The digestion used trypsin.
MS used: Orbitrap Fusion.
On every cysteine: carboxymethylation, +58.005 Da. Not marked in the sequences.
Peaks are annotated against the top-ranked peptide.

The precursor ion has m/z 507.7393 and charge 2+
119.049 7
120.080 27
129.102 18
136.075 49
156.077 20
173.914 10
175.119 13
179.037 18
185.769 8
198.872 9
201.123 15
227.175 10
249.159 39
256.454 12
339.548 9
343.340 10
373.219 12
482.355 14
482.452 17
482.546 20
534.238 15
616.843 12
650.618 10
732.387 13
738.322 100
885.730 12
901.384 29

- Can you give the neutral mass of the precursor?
  Neutral mass = 2 × (m/z − 1.00728) = 1013.464 Da.

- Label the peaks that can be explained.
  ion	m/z
y1 +R	175.119
y3 +PT	373.219
y4 +C	534.238
y6 +GF	738.322
y7 +Y	901.384
a2	249.159
imm. F	120.080
imm. Y	136.075

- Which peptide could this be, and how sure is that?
  LYGFCPTR
Match probability: 98%

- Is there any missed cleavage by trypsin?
  It has none.

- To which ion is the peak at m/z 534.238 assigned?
  The annotation at m/z 534.238 is y4, which stands for the last 4 residues (CPTR), charge 1+.

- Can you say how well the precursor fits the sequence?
  m/z calculated: 507.7393. Resulting error: 0.0 ppm.